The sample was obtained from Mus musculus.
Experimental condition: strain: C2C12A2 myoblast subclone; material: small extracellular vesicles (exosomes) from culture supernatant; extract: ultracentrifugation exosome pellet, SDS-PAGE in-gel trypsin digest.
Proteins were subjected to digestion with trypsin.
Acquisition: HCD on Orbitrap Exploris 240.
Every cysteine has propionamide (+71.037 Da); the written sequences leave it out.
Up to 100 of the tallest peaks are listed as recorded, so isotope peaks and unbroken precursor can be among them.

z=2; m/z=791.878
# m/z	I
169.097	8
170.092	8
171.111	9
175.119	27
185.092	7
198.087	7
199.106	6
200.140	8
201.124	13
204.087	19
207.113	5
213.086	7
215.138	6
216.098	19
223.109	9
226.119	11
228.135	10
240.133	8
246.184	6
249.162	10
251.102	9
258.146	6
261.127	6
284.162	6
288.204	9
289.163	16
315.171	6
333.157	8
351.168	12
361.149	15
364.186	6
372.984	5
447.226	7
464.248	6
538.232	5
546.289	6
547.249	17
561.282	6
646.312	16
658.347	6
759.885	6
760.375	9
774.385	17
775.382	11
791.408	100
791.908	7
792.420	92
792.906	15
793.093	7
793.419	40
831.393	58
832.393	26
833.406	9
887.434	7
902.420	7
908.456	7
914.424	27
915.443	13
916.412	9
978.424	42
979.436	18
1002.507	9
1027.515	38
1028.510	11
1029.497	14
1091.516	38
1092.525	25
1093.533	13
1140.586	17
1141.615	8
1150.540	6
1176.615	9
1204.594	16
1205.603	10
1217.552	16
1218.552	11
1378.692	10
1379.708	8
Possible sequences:
#1 GASYLLM(ox)GQVEENR 0.99
Formula: C66H107N19O24S; Calculated monoisotopic mass: 1581.7457 Da; Matched intensity: 37%; Bonds covered: 10 of 13; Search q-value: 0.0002; Measured neutral mass: 1581.741 Da
Fragment ions:
- 175.119: y1
- 198.087: b3-H2O
- 216.098: b3
- 289.163: y2
- 361.149: b4-H2O
- 364.186: internal SYL
- 547.249: y4
- 646.312: y5
- 759.885: p-CH4SO^2
- 774.385: y6
- 775.382: y6+i
- 831.393: y7
- 832.393: y7+i
- 978.424: y8
- 1027.515: y9-CH4SO
- 1028.510: y9-CH4SO+i
- 1091.516: y9
- 1092.525: y9+i
- 1093.533: y9+2i
- 1204.594: y10
- 1205.603: y10+i